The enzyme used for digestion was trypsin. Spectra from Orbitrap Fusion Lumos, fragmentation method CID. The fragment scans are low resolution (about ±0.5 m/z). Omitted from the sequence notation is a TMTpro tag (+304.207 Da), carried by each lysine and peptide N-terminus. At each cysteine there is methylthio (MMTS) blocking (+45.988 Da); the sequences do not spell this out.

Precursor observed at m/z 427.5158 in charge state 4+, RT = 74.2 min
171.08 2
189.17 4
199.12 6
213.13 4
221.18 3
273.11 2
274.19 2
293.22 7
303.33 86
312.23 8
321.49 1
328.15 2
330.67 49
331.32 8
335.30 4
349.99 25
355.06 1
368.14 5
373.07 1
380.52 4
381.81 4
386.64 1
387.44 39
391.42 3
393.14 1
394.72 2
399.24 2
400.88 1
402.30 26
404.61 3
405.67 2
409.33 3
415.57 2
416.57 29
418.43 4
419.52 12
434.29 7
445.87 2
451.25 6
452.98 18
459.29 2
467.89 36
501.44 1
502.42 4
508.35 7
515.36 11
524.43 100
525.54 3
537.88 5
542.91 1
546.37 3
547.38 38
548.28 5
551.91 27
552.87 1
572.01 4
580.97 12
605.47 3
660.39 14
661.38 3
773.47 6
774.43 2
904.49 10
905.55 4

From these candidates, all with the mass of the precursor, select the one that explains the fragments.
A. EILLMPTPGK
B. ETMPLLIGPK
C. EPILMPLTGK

EILLMPTPGK (A).

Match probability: 99%
Labelled peaks:
303.33	y3²⁺
330.67	b3²⁺
387.44	b4²⁺
402.30	y5²⁺
451.25	y1
452.98	b5²⁺
467.89	y6²⁺
508.35	y2
515.36	y7-H2O²⁺
524.43	y7²⁺
547.38	b2
548.28	b2 13C
551.91	b7²⁺
580.97	y8²⁺
605.47	y3
660.39	b3
661.38	b3 13C
773.47	b4
774.43	b4 13C
904.49	b5
905.55	b5 13C